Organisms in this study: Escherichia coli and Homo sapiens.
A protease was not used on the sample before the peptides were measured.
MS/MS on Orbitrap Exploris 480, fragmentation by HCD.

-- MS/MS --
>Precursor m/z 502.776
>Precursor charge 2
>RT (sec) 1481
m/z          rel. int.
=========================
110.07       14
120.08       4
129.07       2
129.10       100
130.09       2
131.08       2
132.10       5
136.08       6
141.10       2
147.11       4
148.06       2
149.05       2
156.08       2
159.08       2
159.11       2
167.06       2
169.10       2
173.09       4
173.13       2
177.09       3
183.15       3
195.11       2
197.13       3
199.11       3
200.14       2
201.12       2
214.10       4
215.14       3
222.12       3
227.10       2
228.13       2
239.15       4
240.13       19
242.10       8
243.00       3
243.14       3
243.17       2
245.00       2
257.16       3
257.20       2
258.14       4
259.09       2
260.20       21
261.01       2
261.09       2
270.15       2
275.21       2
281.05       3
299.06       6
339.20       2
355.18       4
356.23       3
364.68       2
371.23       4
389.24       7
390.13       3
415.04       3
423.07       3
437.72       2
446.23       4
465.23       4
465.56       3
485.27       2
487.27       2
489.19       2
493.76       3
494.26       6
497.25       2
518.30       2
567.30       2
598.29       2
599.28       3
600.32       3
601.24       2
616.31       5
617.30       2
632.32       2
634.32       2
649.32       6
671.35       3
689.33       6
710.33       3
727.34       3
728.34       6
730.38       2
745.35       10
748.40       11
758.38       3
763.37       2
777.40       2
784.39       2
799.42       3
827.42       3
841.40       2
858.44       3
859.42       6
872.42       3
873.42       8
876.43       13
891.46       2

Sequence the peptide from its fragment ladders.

The 2+ precursor ion, m/z 502.776, has neutral mass 1003.537 Da.

y fragments, read from the C-terminus, starting with one water and one proton (19.018):
y1 132.10: +113.08 = L/I
y2 260.20: +128.10 = K
y3 389.24: +129.04 = E
y5 649.32: +260.08 = tentatively E + M, order unknown
y6 748.40: +99.08 = V
The gap from the last y ion to the whole peptide (MH+) is 256.14, which corresponds to tentatively K + Q, order unknown

b ladder, read from the N-terminal end, beginning with a proton (1.007):
b2 257.16: +256.15 = tentatively K + Q, order unknown
b3 356.23: +99.07 = V
b4 487.27: +131.04 = M
b5 616.31: +129.04 = E
b6 745.35: +129.04 = E
Interval from the last b ion to the full peptide (MH+ less H2O): 241.18 = tentatively K + L/I, order unknown

Reading, N- to C-terminus: [256.15 Da]VMEEKL (unresolved stretches are given as masses). I and L are not distinguished.

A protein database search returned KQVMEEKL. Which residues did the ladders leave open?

KQ accounts for the 256.15 gap (calc. 256.154).
Its calculated mass is 1003.537 Da, and the precursor gives 1003.537.

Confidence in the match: 0.99
Marked peaks: 132.10 (y1); 239.15 (b2-H2O); 240.13 (b2-NH3); 243.17 (y2-NH3); 257.16 (b2); 260.20 (y2); 339.20 (b3-NH3); 356.23 (b3); 371.23 (y3-H2O); 389.24 (y3); 390.13 (MEE internal); 487.27 (b4); 494.26 (prec-NH3++); 599.28 (b5-NH3); 616.31 (b5); 649.32 (y5); 727.34 (b6-H2O); 728.34 (b6-NH3); 730.38 (y6-H2O); 745.35 (b6); 748.40 (y6); 858.44 (y7-H2O); 859.42 (y7-NH3)